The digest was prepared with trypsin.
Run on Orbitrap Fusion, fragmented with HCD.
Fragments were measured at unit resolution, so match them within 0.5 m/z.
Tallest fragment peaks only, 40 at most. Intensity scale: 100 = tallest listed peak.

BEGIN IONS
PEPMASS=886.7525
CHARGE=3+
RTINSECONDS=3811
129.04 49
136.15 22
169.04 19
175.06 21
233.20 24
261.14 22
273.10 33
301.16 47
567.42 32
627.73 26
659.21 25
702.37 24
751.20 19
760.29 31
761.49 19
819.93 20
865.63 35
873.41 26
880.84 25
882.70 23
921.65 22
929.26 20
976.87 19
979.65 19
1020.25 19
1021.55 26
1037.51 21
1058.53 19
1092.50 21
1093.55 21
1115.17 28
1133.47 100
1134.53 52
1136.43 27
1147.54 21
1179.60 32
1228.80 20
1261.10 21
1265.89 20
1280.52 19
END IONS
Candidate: HYEIVFM(ox)VHPDQ(deam)SEQVPGMIER
Confidence: very low
Could also be: HYEIVFM(ox)VHPDQSEQVPGMIER via the M+1 peak - very low
Measured neutral mass: 2657.236 Da
Identified fragments (best match): 175.06 -> y1 +R, 702.37 -> y6, 1115.17 -> y19(2+), 1179.60 -> y20(2+) +E, 1261.10 -> y21(2+) +Y, 301.16 -> b2 +HY, 865.63 -> b14(2+), 273.10 -> a2, 929.26 -> y8 or b15(2+), 1058.53 -> y9 or y18(2+), 880.84 -> p-H2O(3+), 136.15 -> imm(Y)